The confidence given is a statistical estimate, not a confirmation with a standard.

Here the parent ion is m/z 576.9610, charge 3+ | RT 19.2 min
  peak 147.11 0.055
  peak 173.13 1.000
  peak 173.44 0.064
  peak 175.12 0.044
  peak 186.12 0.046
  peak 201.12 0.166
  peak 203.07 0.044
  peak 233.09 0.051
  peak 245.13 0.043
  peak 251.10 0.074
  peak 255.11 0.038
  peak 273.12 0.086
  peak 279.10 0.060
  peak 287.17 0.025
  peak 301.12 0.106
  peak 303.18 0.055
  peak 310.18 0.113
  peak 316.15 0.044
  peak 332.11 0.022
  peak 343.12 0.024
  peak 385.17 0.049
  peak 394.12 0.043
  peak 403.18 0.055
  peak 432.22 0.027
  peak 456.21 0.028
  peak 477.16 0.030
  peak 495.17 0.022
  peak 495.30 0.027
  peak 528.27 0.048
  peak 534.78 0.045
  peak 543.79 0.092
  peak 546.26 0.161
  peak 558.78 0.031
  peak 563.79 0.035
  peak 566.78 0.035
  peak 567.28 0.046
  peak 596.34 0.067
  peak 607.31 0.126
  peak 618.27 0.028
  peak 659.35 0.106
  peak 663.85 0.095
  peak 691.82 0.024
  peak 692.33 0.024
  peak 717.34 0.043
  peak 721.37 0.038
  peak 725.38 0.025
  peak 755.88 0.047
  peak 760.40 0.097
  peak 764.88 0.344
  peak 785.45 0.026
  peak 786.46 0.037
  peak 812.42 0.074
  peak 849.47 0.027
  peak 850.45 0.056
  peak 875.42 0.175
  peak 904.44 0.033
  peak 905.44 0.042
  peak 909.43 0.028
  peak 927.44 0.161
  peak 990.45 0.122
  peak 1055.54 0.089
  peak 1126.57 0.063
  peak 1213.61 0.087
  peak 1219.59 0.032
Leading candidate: SISDISAKDSETGKYK (confidence 0.99)
Molecular formula: C73H121N19O29; Error: +2.0 ppm; Backbone bonds with an ion: 13 of 15; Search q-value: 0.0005; From protein: Cell wall binding protein cwp2 (cwp2, Q183M5); Organism: Clostridioides difficile; Precursor neutral mass: 1727.861 Da
Ions assigned:
y1: 147.11
a2: 173.13
GK internal: 186.12
b2: 201.12
SD internal: 203.07
SAK internal: 287.17
y2: 310.18
ISD internal: 316.15
DSE internal: 332.11
b4-H2O: 385.17
b4: 403.18
y4: 495.30
y9²⁺: 528.27
y10²⁺: 563.79
y5: 596.34
y11²⁺: 607.31
y12²⁺: 663.85
y13²⁺: 721.37
y6: 725.38
y14-H2O²⁺: 755.88
y14²⁺: 764.88
y7: 812.42
y8-H2O: 909.43
y8: 927.44
y9: 1055.54
y10: 1126.57
y11: 1213.61
Likely interfering peptide: YDDTINEQR (2+), giving y1 175.12, b2 279.10, y2 303.18, b3 394.12, y3 432.22, b4 495.17, y4 546.26, y5 659.35, y6 760.40, y7 875.42, y8 990.45

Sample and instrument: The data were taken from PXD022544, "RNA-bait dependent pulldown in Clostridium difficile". The sample was sourced from Clostridioides difficile 630. Sample details: strain: 630; material: cell lysate; extract: RNA-bait pull-down eluate (streptavidin beads). Protease: trypsin. Precursors were fragmented using HCD; instrument: Orbitrap Fusion.